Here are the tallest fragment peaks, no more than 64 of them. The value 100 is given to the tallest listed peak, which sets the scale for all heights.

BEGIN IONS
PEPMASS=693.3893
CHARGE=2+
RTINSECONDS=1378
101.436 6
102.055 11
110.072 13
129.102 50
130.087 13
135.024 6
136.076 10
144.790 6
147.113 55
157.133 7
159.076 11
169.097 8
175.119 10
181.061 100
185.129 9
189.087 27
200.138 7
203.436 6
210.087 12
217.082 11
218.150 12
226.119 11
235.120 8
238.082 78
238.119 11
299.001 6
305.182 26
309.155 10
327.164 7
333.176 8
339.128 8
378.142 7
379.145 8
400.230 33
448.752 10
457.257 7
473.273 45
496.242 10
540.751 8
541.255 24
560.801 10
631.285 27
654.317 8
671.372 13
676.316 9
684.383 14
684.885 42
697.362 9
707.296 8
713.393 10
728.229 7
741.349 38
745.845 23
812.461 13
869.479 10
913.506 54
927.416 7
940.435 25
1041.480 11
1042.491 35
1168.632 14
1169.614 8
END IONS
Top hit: RLATEAAVTPASAK
Certainty: 90%
Chemical formula: C59H104N18O20
Theoretical neutral mass: 1384.7674 Da
Mass error: -2.4 ppm
Intensity explained: 30%
Cleavages seen: 6 of 13
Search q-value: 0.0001
Observed mass: 1384.764 Da
Fragment annotation: 102.055 = imm. E, 129.102 = y1-H2O+, 130.087 = y1-NH3+, 147.113 = y1+, 200.138 = y2-H2O+, 218.150 = y2+, 305.182 = y3+, 327.164 = internal PASA, 457.257 = b9++, 473.273 = y5+, 684.383 = prec-H2O++, 713.393 = b7+, 812.461 = b8+, 913.506 = b9+, 1168.632 = b12+

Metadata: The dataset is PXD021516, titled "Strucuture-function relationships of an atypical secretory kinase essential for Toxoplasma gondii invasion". Species sampled: Toxoplasma gondii GT1. Digestion protease: trypsin. Mass spectrometer: Q Exactive Plus.